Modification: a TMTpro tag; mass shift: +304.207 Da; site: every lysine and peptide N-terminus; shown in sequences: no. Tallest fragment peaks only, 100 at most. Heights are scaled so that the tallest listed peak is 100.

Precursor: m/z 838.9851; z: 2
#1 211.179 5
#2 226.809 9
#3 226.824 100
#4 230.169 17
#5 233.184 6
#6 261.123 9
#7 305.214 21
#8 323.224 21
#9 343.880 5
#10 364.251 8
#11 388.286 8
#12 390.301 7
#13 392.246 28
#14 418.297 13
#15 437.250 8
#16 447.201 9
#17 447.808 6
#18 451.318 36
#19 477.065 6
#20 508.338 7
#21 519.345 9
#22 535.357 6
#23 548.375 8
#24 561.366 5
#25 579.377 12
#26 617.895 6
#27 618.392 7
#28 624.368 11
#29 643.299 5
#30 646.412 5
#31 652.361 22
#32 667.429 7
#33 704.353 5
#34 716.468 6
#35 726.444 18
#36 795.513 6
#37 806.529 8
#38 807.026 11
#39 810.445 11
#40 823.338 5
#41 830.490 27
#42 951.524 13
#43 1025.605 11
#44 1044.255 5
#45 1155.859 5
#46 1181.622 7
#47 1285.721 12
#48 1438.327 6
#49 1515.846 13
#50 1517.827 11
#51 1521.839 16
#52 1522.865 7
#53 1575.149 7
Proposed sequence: SPYWIFQK
Probability correct: 98%
PTMs: only the fixed ones | Elemental formula: C70[13C]14H123N13[15N]4O18 | Precursor mass error: -1.6 ppm | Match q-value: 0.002 | Source protein: Methyltransferase-related protein (Bd1311, Q6MNE7) | Protein positions: 209-216 | Protein's organism: Bdellovibrio bacteriovorus | Neutral mass: 1675.956 Da | Residues whose order the peaks leave open: P2-Y3, W4-I5
Interpreted peaks:
- y1, 451.318
- b1, 392.246
- b3, 652.361
- intact tag, 305.214
- y3, 726.444
- b5, 951.524
- y7, 1285.721
- y2, 579.377
- a3, 624.368
- y5, 1025.605
- int PYW, 447.201
- a1, 364.251
- y2-H2O, 561.366

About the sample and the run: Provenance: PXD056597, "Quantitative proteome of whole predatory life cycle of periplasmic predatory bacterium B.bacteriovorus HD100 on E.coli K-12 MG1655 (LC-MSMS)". Derived from Bdellovibrio bacteriovorus HD100. Proteins were cut into peptides with trypsin. The measurements were made on Orbitrap Fusion Lumos.